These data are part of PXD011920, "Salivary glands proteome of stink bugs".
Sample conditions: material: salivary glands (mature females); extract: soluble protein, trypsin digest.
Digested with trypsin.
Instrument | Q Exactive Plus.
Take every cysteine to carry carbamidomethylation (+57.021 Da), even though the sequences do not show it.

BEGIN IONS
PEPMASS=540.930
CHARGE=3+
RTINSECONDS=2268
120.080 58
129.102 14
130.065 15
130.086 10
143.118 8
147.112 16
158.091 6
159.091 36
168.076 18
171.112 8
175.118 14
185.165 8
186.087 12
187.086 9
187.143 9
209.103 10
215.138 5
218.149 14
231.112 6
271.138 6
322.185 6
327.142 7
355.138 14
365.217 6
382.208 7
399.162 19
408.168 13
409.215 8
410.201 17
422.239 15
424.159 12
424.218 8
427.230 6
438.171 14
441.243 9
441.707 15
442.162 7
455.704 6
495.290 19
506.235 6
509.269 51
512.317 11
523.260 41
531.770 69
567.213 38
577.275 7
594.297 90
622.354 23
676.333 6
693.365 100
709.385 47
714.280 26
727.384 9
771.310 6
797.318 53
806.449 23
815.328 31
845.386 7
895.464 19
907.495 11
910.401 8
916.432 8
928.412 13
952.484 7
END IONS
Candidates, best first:
1. HANDEFTIVANSFR (99%)
Mods: none; Theoretical neutral mass: 1619.7692 Da; Explained intensity: 54%; Cleavages seen: 11 of 13; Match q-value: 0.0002; Neutral mass: 1619.768 Da; Order not shown by the fragments: H1-A2, N3-D4
Matched peaks: [(120.080, "imm(F)"), (143.118, "internal VA-CO"), (158.091, "y1-NH3"), (171.112, "internal VA"), (175.118, "y1"), (186.087, "internal AN"), (187.143, "internal TI-CO"), (209.103, "b2"), (215.138, "internal TI"), (322.185, "y2"), (399.162, "b7-H2O++"), (408.168, "b7++"), (409.215, "y3"), (438.171, "b4"), (455.704, "b8-H2O++"), (506.235, "y4-NH3"), (523.260, "y4"), (567.213, "b5"), (577.275, "y5-NH3"), (594.297, "y5"), (676.333, "y6-NH3"), (693.365, "y6"), (714.280, "b6"), (797.318, "b7-H2O"), (806.449, "y7"), (815.328, "b7"), (907.495, "y8"), (910.401, "b8-H2O"), (928.412, "b8")]